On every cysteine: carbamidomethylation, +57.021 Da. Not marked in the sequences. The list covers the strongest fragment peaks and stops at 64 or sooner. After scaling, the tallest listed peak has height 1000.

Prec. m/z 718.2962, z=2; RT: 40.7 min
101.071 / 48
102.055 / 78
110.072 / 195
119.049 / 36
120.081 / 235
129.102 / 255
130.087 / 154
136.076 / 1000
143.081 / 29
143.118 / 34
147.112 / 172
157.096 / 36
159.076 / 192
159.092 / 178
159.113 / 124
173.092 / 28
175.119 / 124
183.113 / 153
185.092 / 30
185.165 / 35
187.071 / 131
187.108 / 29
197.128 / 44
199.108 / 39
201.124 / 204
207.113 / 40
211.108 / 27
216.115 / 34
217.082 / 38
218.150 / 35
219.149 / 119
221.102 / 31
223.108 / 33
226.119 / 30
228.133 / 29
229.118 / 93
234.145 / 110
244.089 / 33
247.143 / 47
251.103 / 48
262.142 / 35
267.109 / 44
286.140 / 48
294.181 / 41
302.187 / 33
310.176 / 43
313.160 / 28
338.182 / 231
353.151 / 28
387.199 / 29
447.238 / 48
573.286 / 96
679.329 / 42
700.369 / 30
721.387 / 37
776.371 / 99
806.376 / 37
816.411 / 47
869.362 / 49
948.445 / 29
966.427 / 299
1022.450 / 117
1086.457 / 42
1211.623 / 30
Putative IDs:
  DAYSEFEM[Oxidation]HYK | secure, 99%
Mods: oxidation on M8; Formula: C64H86N14O22S; Calculated mass: 1434.5762 Da; Mass error: +1.2 ppm; Matched intensity: 46%; Bonds covered: 5 of 10; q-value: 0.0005; Protein match: FMN hydroxy acid dehydrogenase domain-containing protein (PTTT1_LOCUS47036, A0A8J9SF58); Protein positions: 21-31; Species: Phaeodactylum tricornutum; Precursor neutral mass: 1434.578 Da; Residues whose order the peaks leave open: D1-A2, S4-M8
Peak assignments:
102.055: immonium E
110.072: immonium H
120.081: immonium F
129.102: y1-H2O
130.087: y1-NH3
136.076: immonium Y
147.112: y1
159.076: a2
187.071: b2
310.176: y2
353.151: y5-H2O(2+)
447.238: y3
1022.450: y8-CH4SO
1086.457: y8

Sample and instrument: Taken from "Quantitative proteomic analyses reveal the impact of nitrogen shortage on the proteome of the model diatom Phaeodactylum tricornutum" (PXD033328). Organism: Phaeodactylum tricornutum. 20 µg protein stacked in NuPAGE gel, in-gel trypsin digestion, tip-based strong cation exchange into 4 fractions, C18 desalting; nanoLC (Reprosil C18, 140 min gradient) on Q Exactive HF, data-dependent MS/MS. Proteins were subjected to digestion with trypsin. Fragmentation was carried out by HCD, with Q Exactive HF as the instrument.